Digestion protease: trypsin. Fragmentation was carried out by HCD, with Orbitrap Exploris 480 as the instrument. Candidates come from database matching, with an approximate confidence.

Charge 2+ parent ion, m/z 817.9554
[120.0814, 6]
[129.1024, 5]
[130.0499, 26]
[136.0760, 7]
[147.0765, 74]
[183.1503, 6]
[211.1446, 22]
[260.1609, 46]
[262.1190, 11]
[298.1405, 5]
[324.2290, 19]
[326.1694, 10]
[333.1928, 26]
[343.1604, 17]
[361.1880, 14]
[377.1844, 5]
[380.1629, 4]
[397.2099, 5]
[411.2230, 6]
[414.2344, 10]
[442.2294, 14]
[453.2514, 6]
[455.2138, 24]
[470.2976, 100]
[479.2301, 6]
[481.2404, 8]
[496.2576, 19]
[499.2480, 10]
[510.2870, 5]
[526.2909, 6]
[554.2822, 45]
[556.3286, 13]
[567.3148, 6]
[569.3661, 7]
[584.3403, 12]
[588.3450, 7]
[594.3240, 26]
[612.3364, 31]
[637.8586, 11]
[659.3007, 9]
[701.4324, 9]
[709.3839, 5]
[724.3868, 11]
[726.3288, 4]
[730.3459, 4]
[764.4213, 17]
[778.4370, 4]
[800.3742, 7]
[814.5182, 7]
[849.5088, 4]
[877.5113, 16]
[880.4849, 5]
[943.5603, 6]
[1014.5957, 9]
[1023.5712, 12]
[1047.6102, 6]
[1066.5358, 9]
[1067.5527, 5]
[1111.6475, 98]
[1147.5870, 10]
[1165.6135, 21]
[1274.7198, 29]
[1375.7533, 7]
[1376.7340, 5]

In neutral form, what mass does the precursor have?
1633.896 Da, obtained as 2 × (m/z − 1.00728).

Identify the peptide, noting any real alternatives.
1. GDLGVGLPVEEVPLIQ	secure

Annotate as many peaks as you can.
  130.0499 y(1)-NH3
  147.0765 y(1)
  183.1503 internal LP-CO
  211.1446 internal LP
  260.1609 y(2)
  324.2290 internal PLI
  326.1694 internal PVE
  343.1604 b(4)
  414.2344 a(5)
  442.2294 b(5)
  455.2138 internal PVEE
  470.2976 y(4)
  481.2404 b(6)-H2O
  499.2480 b(6)
  554.2822 internal PVEEV
  569.3661 y(5)
  584.3403 a(7)
  594.3240 b(7)-H2O
  612.3364 b(7)
  709.3839 b(8)
  1023.5712 y(9)
  1066.5358 b(11)
  1165.6135 b(12)
  1375.7533 b(14)